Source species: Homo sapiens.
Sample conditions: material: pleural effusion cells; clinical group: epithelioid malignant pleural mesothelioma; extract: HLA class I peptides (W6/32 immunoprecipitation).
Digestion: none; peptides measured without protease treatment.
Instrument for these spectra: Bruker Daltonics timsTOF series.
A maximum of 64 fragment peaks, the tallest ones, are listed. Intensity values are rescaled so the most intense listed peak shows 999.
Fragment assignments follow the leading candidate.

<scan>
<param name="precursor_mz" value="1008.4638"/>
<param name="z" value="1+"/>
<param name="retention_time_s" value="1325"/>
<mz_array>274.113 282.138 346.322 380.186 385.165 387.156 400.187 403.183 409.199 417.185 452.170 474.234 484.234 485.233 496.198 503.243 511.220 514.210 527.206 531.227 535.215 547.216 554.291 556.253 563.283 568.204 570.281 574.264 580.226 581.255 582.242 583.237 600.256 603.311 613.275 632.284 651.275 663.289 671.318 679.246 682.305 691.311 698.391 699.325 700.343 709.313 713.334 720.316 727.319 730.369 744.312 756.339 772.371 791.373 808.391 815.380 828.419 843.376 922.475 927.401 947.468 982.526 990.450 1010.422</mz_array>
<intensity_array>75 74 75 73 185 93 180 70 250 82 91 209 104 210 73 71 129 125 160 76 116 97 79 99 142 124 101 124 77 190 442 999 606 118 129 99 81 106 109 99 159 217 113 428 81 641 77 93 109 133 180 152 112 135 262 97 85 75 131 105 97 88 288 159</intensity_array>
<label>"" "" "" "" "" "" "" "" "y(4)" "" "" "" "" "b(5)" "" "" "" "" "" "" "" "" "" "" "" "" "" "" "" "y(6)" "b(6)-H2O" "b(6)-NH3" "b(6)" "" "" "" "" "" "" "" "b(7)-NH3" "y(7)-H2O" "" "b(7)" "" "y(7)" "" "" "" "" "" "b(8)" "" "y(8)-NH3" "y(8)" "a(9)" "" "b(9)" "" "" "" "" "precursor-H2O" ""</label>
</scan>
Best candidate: EAVQGDVGSF - 99%
Explained intensity: 50%
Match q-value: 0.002
Taxon: Homo sapiens
Precursor neutral mass: 1007.457 Da
Residues the ladder does not order: E1-A2